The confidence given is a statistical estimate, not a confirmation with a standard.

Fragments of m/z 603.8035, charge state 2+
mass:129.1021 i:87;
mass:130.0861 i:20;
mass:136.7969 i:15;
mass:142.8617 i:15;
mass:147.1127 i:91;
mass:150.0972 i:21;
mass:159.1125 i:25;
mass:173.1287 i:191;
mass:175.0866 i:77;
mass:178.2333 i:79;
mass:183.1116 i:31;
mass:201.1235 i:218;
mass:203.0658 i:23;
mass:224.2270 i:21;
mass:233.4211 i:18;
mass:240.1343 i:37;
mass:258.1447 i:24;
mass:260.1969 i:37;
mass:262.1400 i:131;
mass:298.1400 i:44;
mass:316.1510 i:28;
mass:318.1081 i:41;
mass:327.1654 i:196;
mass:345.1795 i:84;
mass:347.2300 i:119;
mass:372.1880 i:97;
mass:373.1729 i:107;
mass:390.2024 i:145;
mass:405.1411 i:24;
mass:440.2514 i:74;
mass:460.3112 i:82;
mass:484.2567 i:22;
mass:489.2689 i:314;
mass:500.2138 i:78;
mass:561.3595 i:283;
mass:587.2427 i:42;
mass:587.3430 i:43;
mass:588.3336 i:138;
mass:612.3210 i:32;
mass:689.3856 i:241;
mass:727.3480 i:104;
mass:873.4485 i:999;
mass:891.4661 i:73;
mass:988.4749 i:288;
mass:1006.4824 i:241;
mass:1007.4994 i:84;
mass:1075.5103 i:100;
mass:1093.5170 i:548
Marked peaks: 873.4485 y7-18, 1093.5170 y9, 489.2689 y4, 988.4749 y8-18, 1006.4824 y8, 689.3856 y6, 201.1235 b2, 173.1287 a2, 390.2024 y3, 588.3336 y5, 262.1400 y2, 373.1729 y3-17, 1075.5103 y9-18, 372.1880 y3-18, 147.1127 y1, 129.1021 y1-18, 500.2138 b4-18, 891.4661 y7, 298.1400 b3-18, 318.1081 int DW[+15.9949], 183.1116 b2-18, 316.1510 b3, 405.1411 int SDW[+15.9949], 203.0658 int SD, 130.0861 y1-17
Peptide call: ISDW[+15.9949]TVVQDK
ID confidence: 90%
Mods: oxidation on W4; Molecular formula: C53H83N13O19; Mass error: -0.3 ppm; Explained intensity: 74%; Measured neutral mass: 1205.592 Da; Residues the ladder does not order: none

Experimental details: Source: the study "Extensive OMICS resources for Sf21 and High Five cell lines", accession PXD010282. Species listed for the study: Spodoptera frugiperda and Trichoplusia ni. The sample: strain: High Five; material: cells; extract: tryptic peptides, high pH reversed-phase prefractionated; method: MaxQuant Andromeda peak list, HCD FTMS. Cleavage enzyme: trypsin. Note that fragments of known charge are reported as if singly charged.